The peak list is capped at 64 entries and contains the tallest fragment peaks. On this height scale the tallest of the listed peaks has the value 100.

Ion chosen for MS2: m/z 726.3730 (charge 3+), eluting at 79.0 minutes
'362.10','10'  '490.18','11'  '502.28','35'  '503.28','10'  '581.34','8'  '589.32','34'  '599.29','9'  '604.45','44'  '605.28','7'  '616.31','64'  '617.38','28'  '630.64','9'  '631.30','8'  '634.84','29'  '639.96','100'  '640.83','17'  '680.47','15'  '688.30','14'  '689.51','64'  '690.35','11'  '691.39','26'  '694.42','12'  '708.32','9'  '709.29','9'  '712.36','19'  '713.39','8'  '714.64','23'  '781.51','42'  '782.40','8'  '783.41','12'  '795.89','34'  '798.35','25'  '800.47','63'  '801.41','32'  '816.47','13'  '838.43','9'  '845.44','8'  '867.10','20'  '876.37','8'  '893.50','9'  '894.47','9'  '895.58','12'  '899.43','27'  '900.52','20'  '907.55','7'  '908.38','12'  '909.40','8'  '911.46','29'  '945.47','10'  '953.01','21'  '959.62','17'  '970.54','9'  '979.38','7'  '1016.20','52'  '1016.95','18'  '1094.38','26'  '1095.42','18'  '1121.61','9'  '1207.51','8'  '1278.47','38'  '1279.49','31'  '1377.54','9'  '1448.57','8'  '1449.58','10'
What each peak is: 502.28 is y5; 616.31 is y6; 800.47 is y8; 899.43 is y9; 970.54 is y10; 953.01 is y19++; 1016.95 is y20++; 908.38 is b9; 979.38 is b10; 1094.38 is b11; 1207.51 is b12; 604.45 is b12++; 1278.47 is b13; 639.96 is b13++; 1377.54 is b14; 689.51 is b14++; 1448.57 is b15; 781.51 is b16++; 838.43 is b17++; 867.10 is b18++; 895.58 is b19++; 959.62 is b20++; 1016.20 is b21++; 599.29 is y6-NH3; 712.36 is y7-NH3; 783.41 is y8-NH3; 680.47 is b14-H2O++; 503.28 is y5 13C; 617.38 is y6 13C; 713.39 is y7-NH3 13C; 801.41 is y8 13C; 909.40 is b9 13C; 1095.42 is b11 13C; 1279.49 is b13 13C
Possible peptides:
1) SGETGDTFIADLAVAINGGQLK: 99%
Modified residues: none
Formula: C94H153N25O34
Explained intensity: 67%
Observed mass: 2176.097 Da

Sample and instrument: Peptides were generated by digestion with trypsin. Run on LTQ Orbitrap Velos, fragmented with CID. Fragments were measured at unit resolution, so match them within 0.5 m/z.